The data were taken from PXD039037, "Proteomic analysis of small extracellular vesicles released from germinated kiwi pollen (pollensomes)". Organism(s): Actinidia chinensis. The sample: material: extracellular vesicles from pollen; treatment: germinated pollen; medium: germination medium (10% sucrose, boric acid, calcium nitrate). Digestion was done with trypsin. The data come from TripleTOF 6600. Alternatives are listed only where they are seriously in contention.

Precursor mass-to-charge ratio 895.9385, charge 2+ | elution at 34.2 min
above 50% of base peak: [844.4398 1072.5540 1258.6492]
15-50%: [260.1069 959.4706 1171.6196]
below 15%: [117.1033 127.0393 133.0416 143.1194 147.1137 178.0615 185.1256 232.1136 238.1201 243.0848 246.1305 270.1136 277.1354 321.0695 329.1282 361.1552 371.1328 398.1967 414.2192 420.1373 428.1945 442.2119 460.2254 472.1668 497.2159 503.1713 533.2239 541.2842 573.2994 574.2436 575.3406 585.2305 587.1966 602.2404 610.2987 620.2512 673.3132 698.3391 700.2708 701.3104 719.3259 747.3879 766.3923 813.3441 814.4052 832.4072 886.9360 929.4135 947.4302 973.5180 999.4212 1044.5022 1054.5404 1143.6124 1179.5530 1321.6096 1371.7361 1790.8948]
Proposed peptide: VC(+57.02)C(+57.02)LSVIDPGDSDIIK
Reliability: 99%
PTMs: carbamidomethylation on C2 and carbamidomethylation on C3 | Chemical formula: C75H127N19O27S2 | Theoretical neutral mass: 1789.8590 Da | Error: +1.9 ppm | Precursor neutral mass: 1789.862 Da | Stretches of unproven order: V1-C2, G10-D11, S12-I15
Ion assignments:
147.1137 y1 +K
575.3406 y5
747.3879 y7 +GD
844.4398 y8 +P
959.4706 y9 +D
1072.5540 y10 +I
1171.6196 y11 +V
1258.6492 y12 +S
1371.7361 y13 +L
766.3923 y14²⁺ +C(+57.02)
260.1069 b2 +VC(+57.02)
420.1373 b3 +C(+57.02)
533.2239 b4 +L
620.2512 b5 +S
719.3259 b6 +V
832.4072 b7 +I
947.4302 b8 +D
1044.5022 b9 +P
1054.5404 y10-H2O
602.2404 b5-H2O
701.3104 b6-H2O
814.4052 b7-H2O
929.4135 b8-H2O
232.1136 a2
886.9360 precursor-H2O²⁺
321.0695 C(+57.02)C(+57.02) internal
361.1552 C(+57.02)LS internal
460.2254 C(+57.02)LSV internal
472.1668 PGDSD internal
133.0416 imm. C(cam)